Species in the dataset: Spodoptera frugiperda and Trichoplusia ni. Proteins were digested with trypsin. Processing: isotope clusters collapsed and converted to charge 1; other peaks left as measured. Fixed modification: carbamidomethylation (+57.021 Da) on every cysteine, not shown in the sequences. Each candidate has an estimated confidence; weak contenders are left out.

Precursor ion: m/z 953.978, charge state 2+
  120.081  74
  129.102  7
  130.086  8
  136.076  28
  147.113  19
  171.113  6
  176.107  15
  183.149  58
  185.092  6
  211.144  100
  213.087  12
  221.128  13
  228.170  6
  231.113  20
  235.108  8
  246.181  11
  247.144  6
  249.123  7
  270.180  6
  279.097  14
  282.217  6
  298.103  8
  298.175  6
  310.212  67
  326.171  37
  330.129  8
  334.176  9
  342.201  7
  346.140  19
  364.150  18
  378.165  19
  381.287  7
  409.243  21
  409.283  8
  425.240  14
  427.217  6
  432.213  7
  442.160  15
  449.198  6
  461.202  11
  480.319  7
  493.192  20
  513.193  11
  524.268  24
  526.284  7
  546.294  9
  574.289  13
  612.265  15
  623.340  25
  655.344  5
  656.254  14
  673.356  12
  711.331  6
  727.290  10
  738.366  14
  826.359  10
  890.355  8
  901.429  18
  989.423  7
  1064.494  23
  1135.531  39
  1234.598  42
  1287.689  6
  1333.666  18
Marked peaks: 211.144 (internal PL), 120.081 (F immonium), 310.212 (internal PLV), 183.149 (internal PL-CO), 1234.598 (y10), 1135.531 (y9), 326.171 (internal DPL), 136.076 (Y immonium), 623.340 (y5), 524.268 (y4), 1064.494 (y8), 409.243 (y3), 493.192 (internal YDVD), 231.113 (b2-H2O), 378.165 (internal YDV), 346.140 (b3-H2O), 147.113 (y1), 364.150 (b3), 901.429 (y7), 1333.666 (y11), 442.160 (internal YYD), 279.097 (internal YD), 738.366 (y6), 425.240 (internal DPLV), 221.128 (a2), 574.289 (b5), 673.356 (b6), 213.087 (internal DP), 461.202 (b4), 246.181 (y2), 334.176 (internal VAY), 546.294 (a5), 235.108 (internal AY), 130.086 (y1-NH3), 330.129 (internal DVD), 409.283 (internal PLVV), 129.102 (y1-H2O), 249.123 (b2), 480.319 (internal PLVVA), 185.092 (internal DP-CO), 171.113 (internal VA), 427.217 (internal TDPL), 270.180 (internal VVA), 228.170 (y2-H2O), 655.344 (b6-H2O)
Peptide call: FTDPLVVAYYDVDYVK [very high, 99%]
Elemental formula: C92H131N17O27 | Calculated mass: 1905.9400 Da | Matched intensity: 85% | Cleavages seen: 14 of 15 | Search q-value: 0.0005 | Neutral mass: 1905.941 Da | Cleavage: one end was not made by the enzyme | Order taken from the database: F1-T2